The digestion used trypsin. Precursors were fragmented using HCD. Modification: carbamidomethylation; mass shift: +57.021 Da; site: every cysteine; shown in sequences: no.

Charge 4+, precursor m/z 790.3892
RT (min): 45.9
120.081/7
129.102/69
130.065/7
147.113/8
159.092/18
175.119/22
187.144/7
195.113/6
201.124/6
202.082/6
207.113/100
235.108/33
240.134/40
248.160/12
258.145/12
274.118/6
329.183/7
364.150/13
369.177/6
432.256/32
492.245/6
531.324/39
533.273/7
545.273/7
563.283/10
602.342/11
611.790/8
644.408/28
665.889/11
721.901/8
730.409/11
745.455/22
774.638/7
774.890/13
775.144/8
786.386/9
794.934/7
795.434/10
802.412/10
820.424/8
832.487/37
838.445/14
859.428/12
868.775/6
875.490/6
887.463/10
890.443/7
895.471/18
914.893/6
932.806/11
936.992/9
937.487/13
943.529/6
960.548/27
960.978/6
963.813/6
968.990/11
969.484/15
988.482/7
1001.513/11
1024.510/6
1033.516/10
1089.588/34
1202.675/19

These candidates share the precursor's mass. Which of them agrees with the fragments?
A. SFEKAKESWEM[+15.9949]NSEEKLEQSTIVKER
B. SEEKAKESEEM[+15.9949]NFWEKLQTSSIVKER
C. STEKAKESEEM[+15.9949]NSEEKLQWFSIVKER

Option A. For the b and y ions, the match counts are 24 for A, 6 for B and 5 for C.

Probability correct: 0.99
Fragment ions:
| m/z | ion |
|---|---|
| 120.08 | imm(F) |
| 159.09 | imm(W) |
| 175.12 | y1+ |
| 202.08 | int(NS) |
| 207.11 | a2+ |
| 235.11 | b2+ |
| 240.13 | int(EK-H2O) |
| 258.15 | int(EK) |
| 274.12 | int(SW) |
| 329.18 | int(EKA) |
| 364.15 | b3+ |
| 432.26 | y3+ |
| 492.25 | b4+ |
| 531.32 | y4+ |
| 545.27 | b5-H2O+ |
| 563.28 | b5+ |
| 611.79 | b10++ |
| 644.41 | y5+ |
| 665.89 | y11++ |
| 721.90 | y12-NH3++ |
| 730.41 | y12++ |
| 745.46 | y6+ |
| 794.93 | y13++ |
| 795.43 | y13++ iso1 |
| 802.41 | b7-H2O+ |
| 820.42 | b7+ |
| 832.49 | y7+ |
| 838.45 | y14++ |
| 895.47 | y15++ |
| 914.89 | b15++ |
| 936.99 | y16-CH4SO++ |
| 937.49 | y16-CH4SO++ iso1 |
| 943.53 | y8-NH3+ |
| 960.55 | y8+ |
| 968.99 | y16++ |
| 969.48 | y16++ iso1 |
| 1001.51 | y17-CH4SO++ |
| 1024.51 | y25+++ |
| 1033.52 | y17++ |
| 1089.59 | y9+ |
| 1202.68 | y10+ |